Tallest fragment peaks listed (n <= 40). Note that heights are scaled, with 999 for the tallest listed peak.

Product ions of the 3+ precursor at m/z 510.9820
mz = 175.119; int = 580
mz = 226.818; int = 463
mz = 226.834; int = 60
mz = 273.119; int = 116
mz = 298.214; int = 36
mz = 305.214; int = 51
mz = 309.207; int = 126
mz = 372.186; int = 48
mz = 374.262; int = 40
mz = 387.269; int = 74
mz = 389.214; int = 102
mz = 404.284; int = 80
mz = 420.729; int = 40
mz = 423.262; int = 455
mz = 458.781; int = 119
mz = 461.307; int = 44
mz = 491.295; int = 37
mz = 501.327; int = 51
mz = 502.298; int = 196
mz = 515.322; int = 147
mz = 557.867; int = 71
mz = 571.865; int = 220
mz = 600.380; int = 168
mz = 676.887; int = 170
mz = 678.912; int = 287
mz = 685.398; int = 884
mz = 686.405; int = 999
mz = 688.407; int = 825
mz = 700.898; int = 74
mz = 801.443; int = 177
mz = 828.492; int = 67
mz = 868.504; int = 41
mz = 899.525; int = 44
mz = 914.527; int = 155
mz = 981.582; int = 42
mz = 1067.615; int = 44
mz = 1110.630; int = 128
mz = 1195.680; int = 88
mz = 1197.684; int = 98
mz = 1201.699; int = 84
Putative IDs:
#1 [TMTpro]-VGRIDAILVDR, almost certain
Modifications: a TMTpro tag on the N-terminus
Molecular formula: C61[13C]7H120N18[15N]2O19
Calculated mass: 1529.9214 Da
Mass error: +1.8 ppm
Bond coverage: 9 of 10
Neutral mass: 1529.924 Da
Identified fragments: y1 175.12, y2-NH3 273.12, internal AIL 298.21, whole tag 305.21, b3²⁺ 309.21, y3-NH3 372.19, y3 389.21, b1 404.28, b5²⁺ 423.26, b6²⁺ 458.78, b2 461.31, y4 502.30, b7²⁺ 515.32, b8²⁺ 571.87, b3-NH3 600.38, b10²⁺ 678.91, y7 801.44, b5-NH3 828.49, b6-NH3 899.53, y8 914.53, y10-NH3 1110.63

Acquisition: Protease: trypsin. The instrument in this experiment was Orbitrap Fusion Lumos.